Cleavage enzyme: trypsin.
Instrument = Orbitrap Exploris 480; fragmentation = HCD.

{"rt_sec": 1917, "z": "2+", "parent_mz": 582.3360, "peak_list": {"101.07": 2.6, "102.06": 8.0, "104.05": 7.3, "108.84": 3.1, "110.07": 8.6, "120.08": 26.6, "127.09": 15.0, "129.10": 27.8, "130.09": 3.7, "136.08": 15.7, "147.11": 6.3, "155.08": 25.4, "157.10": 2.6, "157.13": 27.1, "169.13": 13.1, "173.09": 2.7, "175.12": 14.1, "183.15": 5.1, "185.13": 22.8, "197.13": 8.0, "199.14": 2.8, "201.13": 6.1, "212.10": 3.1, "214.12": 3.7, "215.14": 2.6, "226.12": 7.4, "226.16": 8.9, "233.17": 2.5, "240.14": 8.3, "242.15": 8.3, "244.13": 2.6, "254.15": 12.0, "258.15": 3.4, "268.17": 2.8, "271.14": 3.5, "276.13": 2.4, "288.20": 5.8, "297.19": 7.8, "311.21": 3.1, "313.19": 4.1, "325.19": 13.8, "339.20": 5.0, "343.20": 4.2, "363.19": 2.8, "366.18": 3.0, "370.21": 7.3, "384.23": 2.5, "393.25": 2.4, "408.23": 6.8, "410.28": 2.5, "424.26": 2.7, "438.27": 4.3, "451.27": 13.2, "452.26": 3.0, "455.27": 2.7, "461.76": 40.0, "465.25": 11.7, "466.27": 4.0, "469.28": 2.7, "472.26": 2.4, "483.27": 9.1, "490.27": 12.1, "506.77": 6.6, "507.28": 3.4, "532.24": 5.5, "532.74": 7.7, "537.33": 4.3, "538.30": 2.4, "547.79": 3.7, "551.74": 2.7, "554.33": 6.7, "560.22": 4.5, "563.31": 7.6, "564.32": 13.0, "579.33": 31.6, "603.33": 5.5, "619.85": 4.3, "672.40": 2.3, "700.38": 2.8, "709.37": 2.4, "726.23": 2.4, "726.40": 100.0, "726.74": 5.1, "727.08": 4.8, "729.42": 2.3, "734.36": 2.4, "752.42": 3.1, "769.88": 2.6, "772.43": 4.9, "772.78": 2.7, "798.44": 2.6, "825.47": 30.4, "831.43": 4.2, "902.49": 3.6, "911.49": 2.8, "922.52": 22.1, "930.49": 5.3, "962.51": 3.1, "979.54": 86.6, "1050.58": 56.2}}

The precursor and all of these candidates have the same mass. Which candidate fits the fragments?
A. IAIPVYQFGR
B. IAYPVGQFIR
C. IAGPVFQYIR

IAGPVFQYIR (C). The matched b and y ions number 5 for A, 6 for B and 15 for C.

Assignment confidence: 99%
Labelled peaks:
101.07  immonium Q
120.08  immonium F
127.09  internal GP-CO
136.08  immonium Y
155.08  internal GP
157.13  a2
169.13  internal PV-CO
175.12  y1
185.13  b2
197.13  internal PV
226.12  internal AGP
242.15  b3
254.15  internal GPV
276.13  internal FQ
288.20  y2
311.21  a4
325.19  internal AGPV
339.20  b4
410.28  a5
438.27  b5
451.27  y3
461.76  y7++
472.26  internal PVFQ
490.27  y8++
579.33  y4
709.37  y5-NH3
726.40  y5
825.47  y6
922.52  y7
962.51  y8-NH3
979.54  y8
1050.58  y9